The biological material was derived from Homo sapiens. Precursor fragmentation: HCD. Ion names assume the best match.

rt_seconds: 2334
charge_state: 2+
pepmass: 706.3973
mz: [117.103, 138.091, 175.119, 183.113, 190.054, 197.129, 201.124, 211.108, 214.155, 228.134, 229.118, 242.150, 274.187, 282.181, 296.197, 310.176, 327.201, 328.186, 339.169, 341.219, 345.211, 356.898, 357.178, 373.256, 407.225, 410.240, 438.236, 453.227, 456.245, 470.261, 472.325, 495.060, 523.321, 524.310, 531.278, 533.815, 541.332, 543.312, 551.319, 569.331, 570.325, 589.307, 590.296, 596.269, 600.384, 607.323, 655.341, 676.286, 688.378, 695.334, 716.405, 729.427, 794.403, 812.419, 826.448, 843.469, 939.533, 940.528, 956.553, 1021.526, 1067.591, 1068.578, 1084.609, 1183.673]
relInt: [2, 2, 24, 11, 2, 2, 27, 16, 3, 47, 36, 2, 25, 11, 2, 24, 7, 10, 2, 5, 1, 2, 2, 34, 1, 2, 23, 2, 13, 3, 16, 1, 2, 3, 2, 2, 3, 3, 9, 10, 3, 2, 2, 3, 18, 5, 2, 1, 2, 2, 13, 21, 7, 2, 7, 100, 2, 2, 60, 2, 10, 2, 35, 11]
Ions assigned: {"y7": 843.469, "y8": 956.553, "VQ internal": 228.134, "b2": 229.118, "y9": 1084.609, "y3": 373.256, "a2": 201.124, "y2": 274.187, "y1": 175.119, "b3-H2O": 310.176, "b4-H2O": 438.236, "y6": 729.427, "y5": 600.384, "b2-H2O": 211.108, "y4": 472.325, "b4": 456.245, "y10": 1183.673, "b5": 569.331, "b3": 328.186, "y9-NH3": 1067.591, "b5-H2O": 551.319, "b7-H2O": 794.403, "y7-NH3": 826.448, "VVQ internal": 327.201, "VQI internal": 341.219, "QI-CO internal": 214.155, "a5": 541.332, "b7": 812.419, "QI internal": 242.150, "y8-NH3": 939.533, "INE-H2O internal": 339.169, "b9-H2O": 1021.526, "INE internal": 357.178}
Candidate: EVVQINEQVVVR
Certainty: firm
Could also be: -
Mods: none; Calculated mass: 1410.7831 Da; Error: -2.1 ppm; Matched intensity: 87%; Bonds covered: 10 of 11; Protein: Connector enhancer of kinase suppressor of ras 1 (CNKSR1, Q969H4); Protein positions: 242-253; Taxon: Homo sapiens; Order taken from the database: E1-V2